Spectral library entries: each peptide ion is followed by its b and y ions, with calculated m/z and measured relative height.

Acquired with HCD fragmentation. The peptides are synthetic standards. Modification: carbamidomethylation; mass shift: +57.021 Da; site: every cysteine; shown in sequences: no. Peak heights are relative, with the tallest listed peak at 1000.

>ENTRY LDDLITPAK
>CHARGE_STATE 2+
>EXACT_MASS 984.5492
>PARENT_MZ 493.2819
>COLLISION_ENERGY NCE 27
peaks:
147.113,571 y1
229.118,631 b2
315.203,550 y3
344.145,664 b3
416.250,581 y4
457.229,188 b4
529.334,502 y5
642.419,155 y6
757.445,988 y7
872.472,1000 y8

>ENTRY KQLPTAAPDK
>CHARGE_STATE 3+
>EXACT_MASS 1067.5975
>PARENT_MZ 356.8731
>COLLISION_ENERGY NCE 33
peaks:
147.113,341 y1
180.100,91 y3^2+
215.618,24 y4^2+
257.161,69 b2
262.140,463 y2
359.193,1000 y3
370.245,448 b3
430.230,249 y4
467.298,54 b4
501.267,153 y5
568.345,57 b5
602.314,54 y6
639.382,84 b6

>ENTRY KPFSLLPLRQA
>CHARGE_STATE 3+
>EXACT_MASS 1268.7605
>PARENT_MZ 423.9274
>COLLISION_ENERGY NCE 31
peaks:
218.114,6 y2
226.155,53 b2
292.679,269 y5^2+
373.223,28 b3
374.215,82 y3
460.255,66 b4
487.299,188 y4
573.340,562 b5
584.352,1000 y5
686.424,84 b6
697.436,19 y6

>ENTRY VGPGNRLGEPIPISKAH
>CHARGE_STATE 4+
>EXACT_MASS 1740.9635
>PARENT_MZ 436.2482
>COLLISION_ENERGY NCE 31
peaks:
156.077,209 y1
157.097,145 b2
221.624,9 y4^2+
227.114,149 y2
254.150,6 b3
278.166,5 y5^2+
288.176,6 y8^3+
291.161,3 b6^2+
311.171,5 b4
326.692,884 y6^2+
347.703,8 b7^2+
355.209,75 y3
376.214,10 b8^2+
440.735,255 b9^2+
442.241,573 y4
489.262,157 b10^2+
529.298,6 y15^3+
529.639,5 b16^3+
545.804,34 b11^2+
555.325,190 y5
581.315,14 b6
652.378,1000 y6
694.388,9 b14^2+
694.399,9 b7
744.918,20 y14^2+
751.421,7 b8
765.462,10 y7
862.515,10 y8
880.464,84 b9

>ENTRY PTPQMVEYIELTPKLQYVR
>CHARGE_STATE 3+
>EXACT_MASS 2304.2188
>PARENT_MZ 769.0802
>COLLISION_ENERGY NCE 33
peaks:
175.119,420 y1
199.108,257 b2
452.274,246 y7^2+
502.798,92 y8^2+
555.260,69 b5
559.340,101 y9^2+
565.309,85 y4
678.393,165 y5
680.403,94 y11^2+
761.935,89 y12^2+
783.371,92 b7
826.456,230 y13^2+
875.991,256 y14^2+
903.541,1000 y7
941.511,332 y15^2+
1004.589,389 y8
1054.066,321 y17^2+
1066.061,96 b18^2+
1117.673,291 y9
1246.715,487 y10
1359.799,133 y11
1522.863,111 y12
1651.905,149 y13